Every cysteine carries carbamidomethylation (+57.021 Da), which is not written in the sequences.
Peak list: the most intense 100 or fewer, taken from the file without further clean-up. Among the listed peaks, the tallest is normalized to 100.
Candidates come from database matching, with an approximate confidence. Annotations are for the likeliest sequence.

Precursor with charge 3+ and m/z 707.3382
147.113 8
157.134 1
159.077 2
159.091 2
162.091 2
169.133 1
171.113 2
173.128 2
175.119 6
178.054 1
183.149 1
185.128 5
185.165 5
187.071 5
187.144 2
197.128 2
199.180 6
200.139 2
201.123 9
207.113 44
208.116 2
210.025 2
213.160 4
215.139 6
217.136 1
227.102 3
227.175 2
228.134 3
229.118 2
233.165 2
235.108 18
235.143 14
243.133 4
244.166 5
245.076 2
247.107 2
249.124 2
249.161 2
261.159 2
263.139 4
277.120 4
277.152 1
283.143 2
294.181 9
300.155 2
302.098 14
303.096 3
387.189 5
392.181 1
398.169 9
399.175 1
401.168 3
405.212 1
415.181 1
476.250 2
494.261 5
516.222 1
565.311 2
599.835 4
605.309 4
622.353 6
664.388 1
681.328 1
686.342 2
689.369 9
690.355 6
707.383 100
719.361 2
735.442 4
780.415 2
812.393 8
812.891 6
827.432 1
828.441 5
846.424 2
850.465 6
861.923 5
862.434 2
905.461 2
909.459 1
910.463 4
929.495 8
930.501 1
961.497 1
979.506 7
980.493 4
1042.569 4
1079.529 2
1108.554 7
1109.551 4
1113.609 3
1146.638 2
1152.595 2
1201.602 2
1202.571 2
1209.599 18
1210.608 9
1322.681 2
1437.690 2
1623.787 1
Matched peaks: 147.11 [y1]; 159.08 [internal-GE-CO]; 187.07 [internal-GE]; 187.14 [internal-IT-CO]; 197.13 [internal-IT-H2O]; 200.14 [internal-KA]; 201.12 [internal-DI-CO]; 207.11 [a2]; 208.12 [a2 iso1]; 215.14 [internal-IT]; 229.12 [internal-DI]; 235.11 [b2]; 235.14 [internal-YV-CO]; 245.08 [internal-ED]; 249.12 [internal-EF-CO]; 263.14 [internal-YV]; 277.12 [internal-EF]; 277.15 [y2-NH3]; 294.18 [y2]; 302.10 [internal-GED]; 398.17 [b3]; 399.18 [b3 iso1]; 401.17 [internal-VGED]; 405.21 [y3-H2O]; 415.18 [internal-GEDI]; 476.25 [y4-H2O]; 494.26 [y4]; 605.31 [y10++]; 622.35 [y5]; 719.36 [y12++]; 735.44 [y6]; 812.39 [y14++]; 812.89 [y14++ iso1]; 850.47 [y7]; 861.92 [y15++]; 961.50 [y8-H2O]; 979.51 [y8]; 1108.55 [y9]; 1109.55 [y9 iso1]; 1209.60 [y10]; 1210.61 [y10 iso1]; 1322.68 [y11]; 1437.69 [y12]; 1623.79 [y14]
Candidates:
#1 SFYVGEDITEEDIKAEFK: 99%
Elemental formula: C96H142N20O34
Theoretical neutral mass: 2118.9997 Da
Error: -3.3 ppm
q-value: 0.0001
Neutral mass: 2118.993 Da
Order taken from the database: S1-F2, G5-E6, A15-E16

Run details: The protease used was trypsin. Source instrument: Q Exactive HF.